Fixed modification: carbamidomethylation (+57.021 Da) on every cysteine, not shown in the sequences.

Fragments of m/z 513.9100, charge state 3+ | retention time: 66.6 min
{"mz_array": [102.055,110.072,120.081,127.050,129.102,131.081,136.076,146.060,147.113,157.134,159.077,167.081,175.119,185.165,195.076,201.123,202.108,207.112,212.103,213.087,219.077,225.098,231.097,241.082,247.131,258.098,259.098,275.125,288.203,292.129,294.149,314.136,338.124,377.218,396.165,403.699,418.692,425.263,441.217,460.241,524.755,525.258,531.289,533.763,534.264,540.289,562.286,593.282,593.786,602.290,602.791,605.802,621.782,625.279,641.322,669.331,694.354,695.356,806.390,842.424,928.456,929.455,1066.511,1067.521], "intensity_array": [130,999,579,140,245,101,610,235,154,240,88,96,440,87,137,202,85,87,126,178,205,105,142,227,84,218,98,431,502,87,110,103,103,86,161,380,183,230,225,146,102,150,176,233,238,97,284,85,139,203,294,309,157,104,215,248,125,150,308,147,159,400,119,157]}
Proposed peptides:
  EEASGFIHEDHLR	firm, 99%
Mods: none | Measured neutral mass: 1538.708 Da | Residues the ladder does not order: G5-F6
Assignments: y_1+ = 175.119; y_2+ = 288.203; y_3+ = 425.263; y_4+ = 540.289; y_5+ = 669.331; y_6+ = 806.390; y_6++ = 403.699; y_7++ = 460.241; y_9++ = 562.286; y_10++ = 605.802; y_11++ = 641.322; y_8-NH3++ = 525.258; b_2-H2O+ = 241.082; a_1+ = 102.055; a_2+ = 231.097; internal AS-CO = 131.081; internal AS = 159.077; internal SGF = 292.129; imm H = 110.072; imm F = 120.081

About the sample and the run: In terms of species, the sample is from Homo sapiens. Experimental condition: material: prostate tissue, FFPE radical prostatectomy; method: Super-SILAC spike-in standard, Q Exactive; extract: whole cell protein extract, FASP digest, SAX fractionation. Fragmentation = HCD.